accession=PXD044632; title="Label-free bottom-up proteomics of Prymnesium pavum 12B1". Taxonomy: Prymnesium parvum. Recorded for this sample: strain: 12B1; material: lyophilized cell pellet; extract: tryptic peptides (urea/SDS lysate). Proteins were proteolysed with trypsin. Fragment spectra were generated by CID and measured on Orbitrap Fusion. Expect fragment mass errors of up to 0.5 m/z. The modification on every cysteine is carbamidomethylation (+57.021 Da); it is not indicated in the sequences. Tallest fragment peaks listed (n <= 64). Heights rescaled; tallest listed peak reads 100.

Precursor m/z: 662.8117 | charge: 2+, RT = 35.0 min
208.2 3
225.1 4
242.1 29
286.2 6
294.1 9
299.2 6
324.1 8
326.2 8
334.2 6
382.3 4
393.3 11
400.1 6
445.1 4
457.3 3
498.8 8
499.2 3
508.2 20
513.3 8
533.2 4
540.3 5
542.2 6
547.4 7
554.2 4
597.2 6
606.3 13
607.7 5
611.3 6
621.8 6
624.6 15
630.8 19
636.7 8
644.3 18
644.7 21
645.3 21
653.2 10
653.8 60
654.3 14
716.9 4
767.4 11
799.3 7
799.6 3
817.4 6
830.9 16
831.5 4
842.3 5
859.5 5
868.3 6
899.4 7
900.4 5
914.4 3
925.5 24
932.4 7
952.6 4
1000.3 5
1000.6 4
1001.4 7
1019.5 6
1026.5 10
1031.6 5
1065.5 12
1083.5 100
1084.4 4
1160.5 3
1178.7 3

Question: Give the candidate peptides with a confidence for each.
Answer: LQGTGTCVDVM(+15.99)K [secure, 99%]

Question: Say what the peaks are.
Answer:
225.1	b2-NH3
242.1	b2
294.1	y2
299.2	b3
382.3	b4-H2O
393.3	y3
400.1	b4
457.3	b5
508.2	y4
540.3	b6-H2O
606.3	y11^2+
653.8	precursor-H2O^2+
767.4	y6
817.4	b8
868.3	y7
914.4	b9-H2O
925.5	y8
932.4	b9
1026.5	y9
1031.6	b10
1065.5	y10-H2O
1083.5	y10
1084.4	y10 iso1
1160.5	b11-H2O
1178.7	b11

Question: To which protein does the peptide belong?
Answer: Glycerol-3-phosphate dehydrogenase [NAD(+)] (AB1Y20_003478, A0AB34JF36), residues 340 to 351.

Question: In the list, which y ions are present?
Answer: y2, y3, y4, y6, y7, y8, y9, y10 and y11.